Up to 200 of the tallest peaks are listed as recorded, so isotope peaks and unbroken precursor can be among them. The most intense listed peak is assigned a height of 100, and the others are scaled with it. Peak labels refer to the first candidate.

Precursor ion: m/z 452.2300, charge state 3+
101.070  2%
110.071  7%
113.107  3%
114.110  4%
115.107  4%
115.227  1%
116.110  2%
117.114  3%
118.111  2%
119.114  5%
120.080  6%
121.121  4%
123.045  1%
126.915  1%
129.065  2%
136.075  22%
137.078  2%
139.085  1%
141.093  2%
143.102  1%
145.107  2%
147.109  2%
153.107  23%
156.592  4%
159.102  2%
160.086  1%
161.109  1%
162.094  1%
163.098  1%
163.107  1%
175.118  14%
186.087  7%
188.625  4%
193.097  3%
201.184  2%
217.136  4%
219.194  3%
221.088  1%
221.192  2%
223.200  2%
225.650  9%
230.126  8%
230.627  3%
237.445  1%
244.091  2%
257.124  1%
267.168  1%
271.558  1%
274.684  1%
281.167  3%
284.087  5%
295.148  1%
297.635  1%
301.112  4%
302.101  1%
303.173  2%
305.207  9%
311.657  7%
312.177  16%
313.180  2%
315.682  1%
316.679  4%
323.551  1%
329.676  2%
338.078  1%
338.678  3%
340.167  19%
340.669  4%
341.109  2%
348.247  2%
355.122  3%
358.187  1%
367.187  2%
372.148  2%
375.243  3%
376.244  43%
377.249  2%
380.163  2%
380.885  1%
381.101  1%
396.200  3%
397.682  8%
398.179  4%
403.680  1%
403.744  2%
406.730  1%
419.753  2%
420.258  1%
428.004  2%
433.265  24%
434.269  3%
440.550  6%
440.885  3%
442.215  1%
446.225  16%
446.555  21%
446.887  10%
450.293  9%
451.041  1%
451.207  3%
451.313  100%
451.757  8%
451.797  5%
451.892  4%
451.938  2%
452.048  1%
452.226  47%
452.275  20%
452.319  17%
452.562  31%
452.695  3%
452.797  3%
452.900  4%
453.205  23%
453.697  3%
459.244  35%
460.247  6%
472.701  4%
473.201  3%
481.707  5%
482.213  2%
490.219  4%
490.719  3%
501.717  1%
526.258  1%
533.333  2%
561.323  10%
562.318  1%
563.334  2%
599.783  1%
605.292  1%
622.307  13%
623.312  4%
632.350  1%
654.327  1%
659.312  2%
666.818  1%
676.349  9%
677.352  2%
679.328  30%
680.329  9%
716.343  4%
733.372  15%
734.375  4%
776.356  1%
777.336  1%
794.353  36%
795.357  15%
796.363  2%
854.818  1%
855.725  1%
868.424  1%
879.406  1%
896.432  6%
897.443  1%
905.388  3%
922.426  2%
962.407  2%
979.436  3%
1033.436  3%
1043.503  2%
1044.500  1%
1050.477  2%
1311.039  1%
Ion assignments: 175.118 is y1 +R, 312.177 is y2 +H, 156.592 is y2++, 459.244 is y3 +F, 230.126 is y3++, 979.436 is y7, 490.219 is y7++, 376.244 is b1 +[iTRAQ8plex]-A, 896.432 is b5, 1043.503 is b6 +F, 295.148 is y2-NH3, 442.215 is y3-NH3, 962.407 is y7-NH3, 481.707 is y7-NH3++, 879.406 is b5-NH3, 446.225 is p-H2O+++, 446.555 is p-NH3+++, 452.226 is p+++, 110.071 is H immonium, 113.107 is reporter ion, 114.110 is reporter ion, 115.107 is reporter ion, 116.110 is reporter ion, 117.114 is reporter ion, 118.111 is reporter ion, 119.114 is reporter ion, 121.121 is reporter ion, 230.627 is y3++ 13C, 313.180 is y2 13C, 377.249 is b1 13C, 446.887 is p-NH3+++ 13C, 452.562 is p+++ 13C, 452.900 is p+++ 13C2, 460.247 is y3 13C, 482.213 is y7-NH3++ 13C, 490.719 is y7++ 13C, 897.443 is b5 13C, 1044.500 is b6 13C
Top candidate: [iTRAQ8plex]-AC[Carbamidomethyl]RM[Oxidation]GFHR
P(correct): 0.80
Lower-ranked matches: another sequence or form (prob. 0.20)
Precursor neutral mass: 1353.668 Da

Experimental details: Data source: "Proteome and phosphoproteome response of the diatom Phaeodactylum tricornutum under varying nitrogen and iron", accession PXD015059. Organism of origin: Phaeodactylum tricornutum. The sample: material: cells. The sample was digested using trypsin. Instrument for these spectra: LTQ Orbitrap Velos.